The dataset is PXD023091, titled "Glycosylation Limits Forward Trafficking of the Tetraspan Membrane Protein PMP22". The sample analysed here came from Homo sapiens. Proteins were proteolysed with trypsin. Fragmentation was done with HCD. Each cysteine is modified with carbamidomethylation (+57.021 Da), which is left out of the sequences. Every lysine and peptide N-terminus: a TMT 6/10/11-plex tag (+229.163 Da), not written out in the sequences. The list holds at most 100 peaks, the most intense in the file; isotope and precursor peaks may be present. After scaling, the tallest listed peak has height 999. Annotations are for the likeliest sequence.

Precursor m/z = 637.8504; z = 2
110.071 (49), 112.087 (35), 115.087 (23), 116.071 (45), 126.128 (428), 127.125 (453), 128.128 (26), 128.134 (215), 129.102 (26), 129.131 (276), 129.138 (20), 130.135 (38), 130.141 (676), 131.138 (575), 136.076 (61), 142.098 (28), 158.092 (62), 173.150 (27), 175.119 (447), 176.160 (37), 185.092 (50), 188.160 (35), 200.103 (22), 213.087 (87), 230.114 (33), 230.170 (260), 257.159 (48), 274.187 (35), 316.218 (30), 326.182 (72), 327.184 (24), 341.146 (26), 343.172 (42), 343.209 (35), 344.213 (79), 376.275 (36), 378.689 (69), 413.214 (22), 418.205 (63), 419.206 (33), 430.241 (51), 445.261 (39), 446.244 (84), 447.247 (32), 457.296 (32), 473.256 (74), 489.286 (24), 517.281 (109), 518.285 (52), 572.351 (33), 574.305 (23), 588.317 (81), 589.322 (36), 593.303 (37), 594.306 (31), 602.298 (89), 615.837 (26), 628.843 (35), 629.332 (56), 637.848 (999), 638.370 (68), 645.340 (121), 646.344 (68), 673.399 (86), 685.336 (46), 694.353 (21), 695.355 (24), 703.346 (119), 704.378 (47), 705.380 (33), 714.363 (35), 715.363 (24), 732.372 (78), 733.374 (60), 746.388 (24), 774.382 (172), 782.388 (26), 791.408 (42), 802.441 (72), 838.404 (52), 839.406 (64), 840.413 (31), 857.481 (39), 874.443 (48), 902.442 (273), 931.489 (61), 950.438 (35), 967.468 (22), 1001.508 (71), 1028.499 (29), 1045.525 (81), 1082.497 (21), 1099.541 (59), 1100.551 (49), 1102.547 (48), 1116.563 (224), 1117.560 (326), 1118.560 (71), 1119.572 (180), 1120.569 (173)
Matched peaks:
175.12  y1
274.19  y2
572.35  y5
673.40  y6
802.44  y7
931.49  y8
344.21  b1
473.26  b2
602.30  b3
703.35  b4
774.38  b5
902.44  b6
1001.51  b7
158.09  y1-NH3
257.16  y2-NH3
685.34  b4-H2O
316.22  a1
445.26  a2
574.31  a3
746.39  a5
874.44  a6
628.84  prec-H2O++
629.33  prec-NH3++
637.85  prec++
112.09  imm. R-NH3
230.17  cleaved tag
126.13  reporter ion
127.13  reporter ion
128.13  reporter ion
128.13  reporter ion
129.13  reporter ion
129.14  reporter ion
130.14  reporter ion
130.14  reporter ion
131.14  reporter ion
Best candidate: NEETAQVVR
Est. probability: 99%
Precursor mass error: +2.6 ppm
Bonds covered: 8 of 8
From protein: Pericentrin (PCNT, O95613)
Location: 1299-1307
Species: Homo sapiens
Precursor neutral mass: 1273.686 Da
Residues whose order the peaks leave open: none